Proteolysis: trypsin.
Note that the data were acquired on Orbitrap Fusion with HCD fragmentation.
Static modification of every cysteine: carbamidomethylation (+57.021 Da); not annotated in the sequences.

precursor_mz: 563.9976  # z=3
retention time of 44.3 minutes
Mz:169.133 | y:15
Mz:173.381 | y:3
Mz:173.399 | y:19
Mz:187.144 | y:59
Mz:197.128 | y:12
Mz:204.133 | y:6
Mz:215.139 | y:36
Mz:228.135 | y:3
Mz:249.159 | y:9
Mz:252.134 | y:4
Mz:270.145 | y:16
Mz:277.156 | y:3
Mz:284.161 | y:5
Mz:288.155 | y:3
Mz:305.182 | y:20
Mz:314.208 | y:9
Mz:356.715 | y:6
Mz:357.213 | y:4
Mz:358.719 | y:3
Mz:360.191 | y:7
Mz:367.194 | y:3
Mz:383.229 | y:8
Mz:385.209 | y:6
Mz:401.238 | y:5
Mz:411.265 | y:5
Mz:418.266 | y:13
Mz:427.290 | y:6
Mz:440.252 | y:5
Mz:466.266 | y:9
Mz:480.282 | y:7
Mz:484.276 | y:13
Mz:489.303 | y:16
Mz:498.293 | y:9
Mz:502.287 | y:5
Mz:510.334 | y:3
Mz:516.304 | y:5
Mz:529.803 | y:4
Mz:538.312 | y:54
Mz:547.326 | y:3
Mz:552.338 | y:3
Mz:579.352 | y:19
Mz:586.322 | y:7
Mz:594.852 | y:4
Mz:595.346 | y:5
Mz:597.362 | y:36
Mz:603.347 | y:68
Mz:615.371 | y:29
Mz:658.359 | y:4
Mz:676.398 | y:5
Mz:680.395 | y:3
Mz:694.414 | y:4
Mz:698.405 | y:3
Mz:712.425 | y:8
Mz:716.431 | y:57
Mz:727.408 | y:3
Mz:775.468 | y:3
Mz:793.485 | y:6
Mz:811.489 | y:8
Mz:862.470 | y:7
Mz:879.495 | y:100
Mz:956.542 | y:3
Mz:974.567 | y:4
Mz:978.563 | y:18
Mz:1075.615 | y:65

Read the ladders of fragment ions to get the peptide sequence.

The precursor has m/z 563.9976 and charge 3+, which gives a neutral mass of 1688.971 Da.

y series read C-terminus first; origin at water plus a proton (19.018):
y2 204.133: +185.115 = tentatively G + K, order unknown
y3 305.182: +101.049 = T
y4 418.266: +113.084 = L/I
y5 489.303: +71.037 = A
y6 603.347: +114.044 = N
y7 716.431: +113.084 = L/I
y8 879.495: +163.064 = Y
y9 978.563: +99.068 = V
y10 1075.615: +97.052 = P
Taking the last y ion from MH+ leaves 614.36 = residues not identified by this step

We read the b series from the N-terminus, starting from a proton (1.007):
b2 215.139: +214.132 = tentatively L/I + T, order unknown
b3 314.208: +99.069 = V
b4 401.238: +87.030 = S
b5 502.287: +101.049 = T
b6 615.371: +113.084 = L/I
b7 712.425: +97.054 = P
b8 811.489: +99.064 = V

What the steps support is (214.132 Da)VSTLPVYLNALT(185.115 Da); they leave the rest open. I and L are not distinguished.

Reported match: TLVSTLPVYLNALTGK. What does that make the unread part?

TL weighs 214.132, for the gap of 214.132.
GK weighs 185.116, for the gap of 185.115.
Calculated mass 1688.971 Da; observed 1688.971 Da.

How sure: secure
Annotated peaks:
204.133 → y2
305.182 → y3
418.266 → y4
489.303 → y5
603.347 → y6
716.431 → y7
358.719 → y7(2+)
879.495 → y8
440.252 → y8(2+)
978.563 → y9
1075.615 → y10
538.312 → y10(2+)
594.852 → y11(2+)
215.139 → b2
314.208 → b3
401.238 → b4
502.287 → b5
615.371 → b6
712.425 → b7
811.489 → b8
288.155 → y3-NH3
586.322 → y6-NH3
862.470 → y8-NH3
529.803 → y10-NH3(2+)
197.128 → b2-H2O
383.229 → b4-H2O
484.276 → b5-H2O
597.362 → b6-H2O
694.414 → b7-H2O
793.485 → b8-H2O
956.542 → b9-H2O
187.144 → a2
228.135 → int LN
249.159 → int YL-CO
277.156 → int YL
360.191 → int PVY
658.359 → int PVYLNA